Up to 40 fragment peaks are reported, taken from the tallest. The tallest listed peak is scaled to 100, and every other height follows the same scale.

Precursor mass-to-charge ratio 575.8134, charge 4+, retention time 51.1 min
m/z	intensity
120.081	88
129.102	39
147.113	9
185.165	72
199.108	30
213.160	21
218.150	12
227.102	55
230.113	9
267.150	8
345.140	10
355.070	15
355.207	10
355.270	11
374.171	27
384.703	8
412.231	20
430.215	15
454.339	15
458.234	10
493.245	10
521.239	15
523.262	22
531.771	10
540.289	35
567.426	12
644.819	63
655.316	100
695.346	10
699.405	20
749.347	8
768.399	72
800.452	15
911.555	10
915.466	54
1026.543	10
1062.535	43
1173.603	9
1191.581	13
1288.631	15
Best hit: IVKILTQDTPEFFIDQGHAK
Confidence in the match: near certain, 99%
PTMs: none; Bond coverage: 15 of 19; Protein match: BPI fold-containing family B member 1 (BPIFB1, Q8TDL5); Residues: 337-356; Species: Homo sapiens; Stretches of unproven order: I1-V2, K3-I4, T6-D8
Identified fragments: 147.113 = y1; 218.150 = y2; 355.207 = y3; 412.231 = y4; 540.289 = y5; 655.316 = y6; 768.399 = y7; 384.703 = y7++; 915.466 = y8; 458.234 = y8++; 1062.535 = y9; 531.771 = y9++; 1191.581 = y10; 1288.631 = y11; 644.819 = y11++; 430.215 = y11+++; 695.346 = y12++; 213.160 = b2; 454.339 = b4; 567.426 = b5; 911.555 = b8; 129.102 = y1-H2O; 523.262 = y5-NH3; 185.165 = a2; 199.108 = int TP; 227.102 = int PE; 230.113 = int TQ; 345.140 = int TQD; 355.270 = int KIL; 374.171 = int PEF; 521.239 = int PEFF; 749.347 = int PEFFID; 120.081 = imm. F

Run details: Material from Homo sapiens was analysed. The experiment used HCD for fragmentation.